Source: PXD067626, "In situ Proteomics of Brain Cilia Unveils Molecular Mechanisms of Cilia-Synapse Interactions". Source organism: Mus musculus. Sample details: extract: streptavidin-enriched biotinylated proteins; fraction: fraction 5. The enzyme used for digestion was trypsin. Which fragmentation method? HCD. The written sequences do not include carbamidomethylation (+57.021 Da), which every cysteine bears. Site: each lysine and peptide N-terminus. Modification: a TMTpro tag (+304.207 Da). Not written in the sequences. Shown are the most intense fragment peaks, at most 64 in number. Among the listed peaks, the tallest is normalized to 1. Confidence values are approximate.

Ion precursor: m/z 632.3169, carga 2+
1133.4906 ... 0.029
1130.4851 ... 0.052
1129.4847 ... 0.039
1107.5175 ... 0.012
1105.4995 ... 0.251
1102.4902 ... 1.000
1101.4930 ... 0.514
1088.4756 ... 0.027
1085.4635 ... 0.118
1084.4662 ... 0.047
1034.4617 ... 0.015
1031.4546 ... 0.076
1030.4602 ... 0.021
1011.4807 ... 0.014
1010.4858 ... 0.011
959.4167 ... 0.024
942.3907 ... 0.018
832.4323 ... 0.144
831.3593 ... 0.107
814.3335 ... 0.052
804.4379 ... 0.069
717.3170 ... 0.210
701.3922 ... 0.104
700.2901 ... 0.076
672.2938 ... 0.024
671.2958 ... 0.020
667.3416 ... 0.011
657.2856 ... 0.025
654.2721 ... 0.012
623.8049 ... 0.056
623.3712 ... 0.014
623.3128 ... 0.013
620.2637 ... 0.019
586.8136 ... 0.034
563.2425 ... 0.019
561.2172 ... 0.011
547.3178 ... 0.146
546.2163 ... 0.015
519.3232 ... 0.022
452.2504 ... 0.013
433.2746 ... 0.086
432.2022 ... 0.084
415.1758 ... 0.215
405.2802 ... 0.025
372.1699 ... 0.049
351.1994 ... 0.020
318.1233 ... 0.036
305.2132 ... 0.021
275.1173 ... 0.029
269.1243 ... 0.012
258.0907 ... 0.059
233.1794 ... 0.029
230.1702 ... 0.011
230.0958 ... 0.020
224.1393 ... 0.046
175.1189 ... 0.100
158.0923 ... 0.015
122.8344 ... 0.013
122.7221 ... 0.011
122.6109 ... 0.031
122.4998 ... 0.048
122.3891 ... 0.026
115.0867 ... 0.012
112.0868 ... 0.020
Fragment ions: y3-NH3 (415.1758), y6 (717.3170), b2 (547.3178), b5 (832.4323), y7 (831.3593), b4 (701.3922), y1 (175.1189), b1 (433.2746), y3 (432.2022), y6-NH3 (700.2901), a5 (804.4379), p-NH3^2 (623.8049), y7-NH3 (814.3335), y2-NH3 (318.1233), a1 (405.2802), a2 (519.3232), whole tag (305.2132), imm(R-NH3) (112.0868), y4 (563.2425), y5 (620.2637), y1-NH3 (158.0923), y4-NH3 (546.2163), p-H2O^2 (623.3128), NPG internal (269.1243)
Top candidate: QNPGMPCR - 0.99
Calculated monoisotopic mass: 1262.6185 Da | Bonds covered: 6 of 7 | Source protein: N-acyl-aromatic-L-amino acid amidohydrolase (carboxylate-forming) (Acy3, Q91XE4) | Protein positions: 145-152 | Measured neutral mass: 1262.619 Da | Residues whose order the peaks leave open: P6-C7